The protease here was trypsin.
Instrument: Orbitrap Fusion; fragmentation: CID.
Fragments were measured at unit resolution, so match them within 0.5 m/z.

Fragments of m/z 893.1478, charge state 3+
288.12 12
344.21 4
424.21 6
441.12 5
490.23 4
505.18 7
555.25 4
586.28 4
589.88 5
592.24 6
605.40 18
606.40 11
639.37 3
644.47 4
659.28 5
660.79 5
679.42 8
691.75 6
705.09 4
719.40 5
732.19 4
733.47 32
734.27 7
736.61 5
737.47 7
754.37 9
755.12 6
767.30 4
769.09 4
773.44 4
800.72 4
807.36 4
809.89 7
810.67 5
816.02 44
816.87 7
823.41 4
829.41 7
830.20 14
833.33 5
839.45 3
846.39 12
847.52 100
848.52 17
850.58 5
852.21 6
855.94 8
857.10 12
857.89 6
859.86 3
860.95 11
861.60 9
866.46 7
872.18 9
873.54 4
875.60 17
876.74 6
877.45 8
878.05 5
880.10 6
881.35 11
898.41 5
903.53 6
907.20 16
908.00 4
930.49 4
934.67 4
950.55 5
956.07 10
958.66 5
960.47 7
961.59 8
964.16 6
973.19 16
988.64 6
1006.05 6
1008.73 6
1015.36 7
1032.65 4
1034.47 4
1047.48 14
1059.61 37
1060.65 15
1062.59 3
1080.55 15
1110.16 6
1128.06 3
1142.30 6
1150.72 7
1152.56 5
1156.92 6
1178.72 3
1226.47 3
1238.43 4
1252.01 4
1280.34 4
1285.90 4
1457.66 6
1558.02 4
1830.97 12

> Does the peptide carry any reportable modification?
Yes. To report: a TMT 6/10/11-plex tag on the N-terminus and a TMT 6/10/11-plex tag on K20.

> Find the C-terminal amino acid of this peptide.
Lysine, K.

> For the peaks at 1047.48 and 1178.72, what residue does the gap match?
Gap of 131.24 observed, consistent with residue mass 131.04 for methionine (M).

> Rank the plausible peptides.
1. [TMT6plex]-IYVQPQTPQSQMSLPASSEK[TMT6plex] (almost certain)

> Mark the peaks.
424.21: y6 2+ | 605.40: b3 | 679.42: y4 | 733.47: b4 | 734.27: b4 isotope | 809.89: y13 2+ | 816.02: b12 2+ | 847.52: y6 | 848.52: y6 isotope | 907.20: b14-H2O 2+ | 958.66: b6 | 960.47: y7 | 973.19: y16 2+ | 1047.48: y8 | 1059.61: b7 | 1060.65: b7 isotope | 1178.72: y9 | 1830.97: b14